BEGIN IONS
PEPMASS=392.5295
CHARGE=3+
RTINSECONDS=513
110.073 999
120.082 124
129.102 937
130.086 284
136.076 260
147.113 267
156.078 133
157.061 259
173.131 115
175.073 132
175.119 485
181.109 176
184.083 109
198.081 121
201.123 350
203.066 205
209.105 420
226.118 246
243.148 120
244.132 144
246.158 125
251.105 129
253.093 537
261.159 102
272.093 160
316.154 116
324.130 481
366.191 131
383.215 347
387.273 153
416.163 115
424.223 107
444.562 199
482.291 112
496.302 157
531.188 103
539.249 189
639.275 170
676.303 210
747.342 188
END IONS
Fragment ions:
ion	m/z
imm H	110.073
y1-H2O	129.102
y1-NH3	130.086
imm Y	136.076
y1	147.113
a2	173.131
b2	201.123
y2-H2O	243.148
y2-NH3	244.132
y2	261.159
b3	316.154
AHD internal	324.130
y3	424.223
y4	539.249
y5	676.303
y6	747.342
Leading candidate: ISDIAHDYNK, probability 99%
Modifications: none | Monoisotopic mass: 1174.5619 Da | Mass error: +4.1 ppm | Matched intensity: 50%

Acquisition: Species in the dataset: Rattus norvegicus and Clonorchis sinensis. Sample conditions: time: adult stage. The protease used was trypsin. MS/MS acquired on LTQ Orbitrap Elite.